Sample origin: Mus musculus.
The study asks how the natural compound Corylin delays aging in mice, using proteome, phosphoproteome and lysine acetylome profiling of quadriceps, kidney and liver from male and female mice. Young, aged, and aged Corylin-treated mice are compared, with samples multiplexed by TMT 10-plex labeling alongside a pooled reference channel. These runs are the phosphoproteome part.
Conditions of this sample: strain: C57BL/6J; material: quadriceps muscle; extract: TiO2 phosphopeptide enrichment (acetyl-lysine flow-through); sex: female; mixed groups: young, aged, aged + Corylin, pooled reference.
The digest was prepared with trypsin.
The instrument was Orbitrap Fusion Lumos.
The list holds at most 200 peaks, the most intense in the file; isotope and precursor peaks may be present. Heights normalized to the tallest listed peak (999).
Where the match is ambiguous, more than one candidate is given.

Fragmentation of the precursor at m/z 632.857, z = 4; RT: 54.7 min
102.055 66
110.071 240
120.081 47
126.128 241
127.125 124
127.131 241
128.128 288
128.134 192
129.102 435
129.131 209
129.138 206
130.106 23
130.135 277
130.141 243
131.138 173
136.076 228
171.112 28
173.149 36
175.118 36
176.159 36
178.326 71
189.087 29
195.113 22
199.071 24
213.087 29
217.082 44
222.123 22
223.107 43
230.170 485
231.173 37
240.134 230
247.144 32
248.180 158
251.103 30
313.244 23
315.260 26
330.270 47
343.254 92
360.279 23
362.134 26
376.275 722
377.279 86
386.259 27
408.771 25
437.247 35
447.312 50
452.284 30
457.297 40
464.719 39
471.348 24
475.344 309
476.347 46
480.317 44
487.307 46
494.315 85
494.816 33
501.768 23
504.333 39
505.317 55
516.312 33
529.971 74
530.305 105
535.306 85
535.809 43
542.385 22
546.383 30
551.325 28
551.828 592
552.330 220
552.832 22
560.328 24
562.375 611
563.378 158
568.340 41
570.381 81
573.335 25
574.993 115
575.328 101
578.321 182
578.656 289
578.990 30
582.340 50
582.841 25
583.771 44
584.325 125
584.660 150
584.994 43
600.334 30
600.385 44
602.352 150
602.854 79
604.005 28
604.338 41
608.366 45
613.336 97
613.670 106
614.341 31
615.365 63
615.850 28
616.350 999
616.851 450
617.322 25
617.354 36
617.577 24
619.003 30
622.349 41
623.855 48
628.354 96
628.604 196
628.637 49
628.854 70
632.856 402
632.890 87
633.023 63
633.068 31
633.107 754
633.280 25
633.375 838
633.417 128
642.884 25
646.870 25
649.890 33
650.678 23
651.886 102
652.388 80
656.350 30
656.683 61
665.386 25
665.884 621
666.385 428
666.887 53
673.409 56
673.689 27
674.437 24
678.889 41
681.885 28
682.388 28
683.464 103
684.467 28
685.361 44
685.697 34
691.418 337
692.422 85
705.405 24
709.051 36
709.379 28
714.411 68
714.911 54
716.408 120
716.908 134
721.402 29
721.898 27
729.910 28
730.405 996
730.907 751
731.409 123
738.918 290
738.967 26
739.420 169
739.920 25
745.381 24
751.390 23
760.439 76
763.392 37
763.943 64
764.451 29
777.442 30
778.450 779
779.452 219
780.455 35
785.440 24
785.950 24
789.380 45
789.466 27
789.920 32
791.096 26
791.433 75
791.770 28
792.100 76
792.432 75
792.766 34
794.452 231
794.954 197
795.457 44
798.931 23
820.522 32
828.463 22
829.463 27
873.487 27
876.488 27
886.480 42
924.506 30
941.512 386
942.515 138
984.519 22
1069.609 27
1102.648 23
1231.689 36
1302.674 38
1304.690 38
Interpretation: LK(+229.16)GTEDEVEK(+229.16)YSESVK(+229.16)
Chance of being right: 99%
Molecular formula: C103[13C]12H189N22[15N]3O37; Theoretical neutral mass: 2527.3990 Da; Intensity explained: 41%; Bond coverage: 11 of 15; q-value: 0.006; Protein match: Tropomyosin beta chain (Tpm2, P58774); Residues: 50-65; Species: Mus musculus; Observed mass: 2527.399 Da
Peak identities: y1 at 376.275; y2 at 475.344; y3 at 562.375; y4 at 691.418; y5 at 778.450; y6 at 941.512; y7++ at 649.890; y8++ at 714.411; y9++ at 763.943; y10++ at 828.463; b2 at 471.348; b6 at 873.487; b6++ at 437.247; b7++ at 501.768; b10++ at 794.452; b10+++ at 529.971; b11+++ at 584.325; b12+++ at 613.336; b13+++ at 656.350; b14+++ at 685.361; y4-H2O at 673.409; y5-H2O at 760.439; y8-H2O++ at 705.405; b7-H2O at 984.519; b10-H2O++ at 785.440; p-H2O++++ at 628.354; p-NH3++++ at 628.604; p++++ at 632.856; E immonium at 102.055; Y immonium at 136.076; tag ion at 230.170; tag reporter at 126.128; tag reporter at 127.125; tag reporter at 127.131; tag reporter at 128.128; tag reporter at 128.134; tag reporter at 129.131; tag reporter at 129.138; tag reporter at 130.135; tag reporter at 130.141; tag reporter at 131.138; tag ion M+1 at 231.173; y1 M+1 at 377.279; y2 M+1 at 476.347; b10+++ M+1 at 530.305; y3 M+1 at 563.378; b11+++ M+1 at 584.660; b11+++ M+2 at 584.994; b12+++ M+1 at 613.670; p-NH3++++ M+1 at 628.854; b13+++ M+1 at 656.683; b14+++ M+1 at 685.697; y4 M+1 at 692.422; y8++ M+1 at 714.911; y9++ M+1 at 764.451; y5 M+1 at 779.452; y5 M+2 at 780.455; b10++ M+1 at 794.954; b10++ M+2 at 795.457; y6 M+1 at 942.515